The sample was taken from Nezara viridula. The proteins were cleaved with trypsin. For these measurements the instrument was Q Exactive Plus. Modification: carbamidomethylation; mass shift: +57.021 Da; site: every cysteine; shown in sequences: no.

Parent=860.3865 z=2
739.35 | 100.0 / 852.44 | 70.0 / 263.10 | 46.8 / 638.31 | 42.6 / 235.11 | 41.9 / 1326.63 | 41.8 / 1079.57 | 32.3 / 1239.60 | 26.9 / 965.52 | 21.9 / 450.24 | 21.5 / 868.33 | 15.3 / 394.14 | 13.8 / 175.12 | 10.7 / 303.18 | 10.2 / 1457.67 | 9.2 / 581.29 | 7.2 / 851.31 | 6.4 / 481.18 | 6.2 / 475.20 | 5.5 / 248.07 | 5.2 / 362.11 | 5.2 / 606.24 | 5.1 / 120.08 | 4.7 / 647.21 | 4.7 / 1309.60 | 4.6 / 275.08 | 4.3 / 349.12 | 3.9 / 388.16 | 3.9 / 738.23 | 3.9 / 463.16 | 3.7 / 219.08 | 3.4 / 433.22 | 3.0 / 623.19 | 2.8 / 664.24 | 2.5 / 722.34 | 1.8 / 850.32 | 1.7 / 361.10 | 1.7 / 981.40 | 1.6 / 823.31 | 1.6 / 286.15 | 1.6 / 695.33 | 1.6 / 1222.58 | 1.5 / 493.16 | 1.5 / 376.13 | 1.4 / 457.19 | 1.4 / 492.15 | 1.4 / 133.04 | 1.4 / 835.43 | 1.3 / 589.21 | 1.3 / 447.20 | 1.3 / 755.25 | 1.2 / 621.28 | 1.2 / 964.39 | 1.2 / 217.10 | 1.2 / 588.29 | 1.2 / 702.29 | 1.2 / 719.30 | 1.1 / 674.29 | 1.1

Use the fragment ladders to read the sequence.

The neutral mass of the precursor (m/z 860.3865, 2+) is 1718.758 Da.

y series | from C-terminus | start H2O + H+ (19.018):
y1 175.12: +156.10 = R
y2 303.18: +128.06 = Q
y3 450.24: +147.06 = F
y4 581.29: +131.05 = M
y5 638.31: +57.02 = G
y6 739.35: +101.04 = T
y7 852.44: +113.09 = L/I
y8 965.52: +113.08 = L/I
y9 1079.57: +114.05 = N
y10 1239.60: +160.03 = C(+57.02)
y11 1326.63: +87.03 = S
y12 1457.67: +131.04 = M
Delta mass, final y ion to intact peptide (MH+): 262.10 = possibly D + F, or M + M (order not shown)

b ions: N-terminus first, starting mass one proton (1.007):
b2 263.10: +262.09 = possibly D + F, or M + M (order not shown)
b3 394.14: +131.04 = M
b4 481.18: +87.04 = S
b6 755.25: +274.07 = possibly C(+57.02) + N (order not shown)
b7 868.33: +113.08 = L/I

So far the sequence reads <gap 262.09>MSCNLLTGMFQR, with masses in place of the unread parts. I and L are not distinguished.

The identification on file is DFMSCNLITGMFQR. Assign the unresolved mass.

262.09 = DF (calculated 262.095)
The peptide's calculated mass is 1718.758 Da.

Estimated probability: 0.99
Assignments: F immonium (120.08); C(cam) immonium (133.04); y1 (175.12); int MS (219.08); a2 (235.11); int SC (248.07); b2 (263.10); int CN (275.08); y2-17 (286.15); y2 (303.18); int SCN (362.11); b3-18 (376.13); int CNL (388.16); b3 (394.14); y3-17 (433.22); y3 (450.24); b4-18 (463.16); int SCNL (475.20); b4 (481.18); int MSCN (493.16); y4 (581.29); y5-17 (621.28); b5-18 (623.19); y5 (638.31); b6-17 (738.23); y6 (739.35); b6 (755.25); b7-18 (850.32); b7-17 (851.31); y7 (852.44); b7 (868.33); b8-17 (964.39); y8 (965.52); y9 (1079.57); y10-17 (1222.58); y10 (1239.60); y11-17 (1309.60); y11 (1326.63); y12 (1457.67)